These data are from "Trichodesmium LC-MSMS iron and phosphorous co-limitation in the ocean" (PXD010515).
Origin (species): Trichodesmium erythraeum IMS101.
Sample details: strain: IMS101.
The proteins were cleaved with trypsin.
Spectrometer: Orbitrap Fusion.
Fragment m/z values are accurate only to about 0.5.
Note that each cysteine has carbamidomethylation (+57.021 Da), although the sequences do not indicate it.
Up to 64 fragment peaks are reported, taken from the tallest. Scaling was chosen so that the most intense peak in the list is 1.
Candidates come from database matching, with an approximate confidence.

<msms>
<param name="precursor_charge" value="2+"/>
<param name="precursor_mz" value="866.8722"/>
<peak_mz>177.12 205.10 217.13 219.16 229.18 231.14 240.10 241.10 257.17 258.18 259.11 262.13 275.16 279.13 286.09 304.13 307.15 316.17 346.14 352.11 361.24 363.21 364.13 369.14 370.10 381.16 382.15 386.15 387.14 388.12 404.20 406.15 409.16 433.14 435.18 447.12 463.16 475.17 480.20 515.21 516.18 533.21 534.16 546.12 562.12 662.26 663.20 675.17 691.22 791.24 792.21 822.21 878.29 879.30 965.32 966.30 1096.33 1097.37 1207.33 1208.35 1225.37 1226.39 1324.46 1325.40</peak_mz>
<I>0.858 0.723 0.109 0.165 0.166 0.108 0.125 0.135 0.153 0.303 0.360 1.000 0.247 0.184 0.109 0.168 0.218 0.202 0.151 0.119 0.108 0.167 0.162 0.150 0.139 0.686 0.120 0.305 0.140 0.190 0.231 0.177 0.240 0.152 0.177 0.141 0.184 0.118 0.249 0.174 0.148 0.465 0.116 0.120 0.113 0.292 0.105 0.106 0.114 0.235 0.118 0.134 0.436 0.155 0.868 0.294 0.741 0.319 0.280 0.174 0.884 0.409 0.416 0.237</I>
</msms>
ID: GFGFVEMSSEEEEQK - 0.99
Mods: none | Explained intensity: 65% | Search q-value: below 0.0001 | From protein: RNA-binding region RNP-1 (Tery_4701, Q10VR0) | Protein's organism: Trichodesmium erythraeum | Neutral mass: 1731.730 Da | Residues the ladder does not order: G1-F2, Q14-K15
Fragment ions: {"275.16": "y2 +QK", "404.20": "y3 +E", "533.21": "y4 +E", "662.26": "y5 +E", "791.24": "y6 +E", "878.29": "y7 +S", "965.32": "y8 +S", "1096.33": "y9 +M", "1225.37": "y10 +E", "1324.46": "y11 +V", "205.10": "b2 +GF", "262.13": "b3 +G", "409.16": "b4 +F", "257.17": "y2-H2O", "386.15": "y3-H2O", "515.21": "y4-H2O", "177.12": "a2", "381.16": "a4", "480.20": "a5", "534.16": "y4 13C", "663.20": "y5 13C", "792.21": "y6 13C", "879.30": "y7 13C", "966.30": "y8 13C", "1097.37": "y9 13C", "1226.39": "y10 13C", "1325.40": "y11 13C"}